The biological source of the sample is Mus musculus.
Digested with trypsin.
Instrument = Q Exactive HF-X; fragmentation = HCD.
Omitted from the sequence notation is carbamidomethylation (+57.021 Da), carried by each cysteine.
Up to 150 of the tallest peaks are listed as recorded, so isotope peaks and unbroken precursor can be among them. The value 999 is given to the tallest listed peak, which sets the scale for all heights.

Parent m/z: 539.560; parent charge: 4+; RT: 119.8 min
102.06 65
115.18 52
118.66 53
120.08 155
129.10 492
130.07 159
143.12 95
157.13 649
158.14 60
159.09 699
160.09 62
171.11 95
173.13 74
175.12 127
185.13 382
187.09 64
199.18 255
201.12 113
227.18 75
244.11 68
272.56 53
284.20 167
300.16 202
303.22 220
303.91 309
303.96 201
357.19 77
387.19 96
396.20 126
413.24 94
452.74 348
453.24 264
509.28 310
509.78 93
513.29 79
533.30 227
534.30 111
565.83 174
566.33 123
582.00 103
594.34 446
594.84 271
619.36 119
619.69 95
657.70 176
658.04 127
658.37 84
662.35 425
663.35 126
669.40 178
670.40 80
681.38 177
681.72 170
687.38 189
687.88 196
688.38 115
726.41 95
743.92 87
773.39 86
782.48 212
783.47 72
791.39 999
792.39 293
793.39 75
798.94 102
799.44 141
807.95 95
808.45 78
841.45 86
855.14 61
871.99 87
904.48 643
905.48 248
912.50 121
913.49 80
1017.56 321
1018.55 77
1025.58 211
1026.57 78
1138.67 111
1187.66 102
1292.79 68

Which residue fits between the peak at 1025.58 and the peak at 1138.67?
The residue matching the gap of 113.09 is leucine or isoleucine (L/I), residue mass 113.08.

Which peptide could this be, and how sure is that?
LADLKQLWGLLIEETEKR
Match probability: 99%

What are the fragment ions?
m/z 175.12: y1
m/z 303.22: y2
m/z 533.30: y4
m/z 662.35: y5
m/z 791.39: y6
m/z 396.20: y6²⁺
m/z 904.48: y7
m/z 452.74: y7²⁺
m/z 1017.56: y8
m/z 509.28: y8²⁺
m/z 565.83: y9²⁺
m/z 1187.66: y10
m/z 594.34: y10²⁺
m/z 687.38: y11²⁺
m/z 743.92: y12²⁺
m/z 807.95: y13²⁺
m/z 871.99: y14²⁺
m/z 619.36: y15³⁺
m/z 657.70: y16³⁺
m/z 681.38: y17³⁺
m/z 185.13: b2
m/z 300.16: b3
m/z 413.24: b4
m/z 669.40: b6
m/z 782.48: b7
m/z 1025.58: b9
m/z 513.29: b9²⁺
m/z 1138.67: b10
m/z 773.39: y6-H2O
m/z 387.19: y6-H2O²⁺
m/z 798.94: y13-H2O²⁺
m/z 799.44: y13-NH3²⁺
m/z 157.13: a2
m/z 143.12: internal-GL-CO
m/z 171.11: internal-GL
m/z 199.18: internal-LL-CO
m/z 227.18: internal-LL
m/z 244.11: internal-WG
m/z 284.20: internal-GLL
m/z 357.19: internal-LWG
m/z 102.06: imm. E
m/z 159.09: imm. W
m/z 158.14: a2 iso1
m/z 160.09: imm. W iso1
m/z 453.24: y7²⁺ iso1
m/z 509.78: y8²⁺ iso1
m/z 534.30: y4 iso1
m/z 566.33: y9²⁺ iso1
m/z 594.84: y10²⁺ iso1
m/z 619.69: y15³⁺ iso1
m/z 658.04: y16³⁺ iso1
m/z 658.37: y16³⁺ iso2
m/z 663.35: y5 iso1
m/z 670.40: b6 iso1
m/z 681.72: y17³⁺ iso1
m/z 687.88: y11²⁺ iso1
m/z 688.38: y11²⁺ iso2
m/z 808.45: y13²⁺ iso1
m/z 905.48: y7 iso1

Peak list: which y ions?
y1, y2, y4, y5, y6, y7, y8, y9, y10, y11, y12, y13, y14, y15, y16 and y17.

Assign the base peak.
mz=791.39; ion=y6; description=the last 6 residues (EETEKR), charge 1+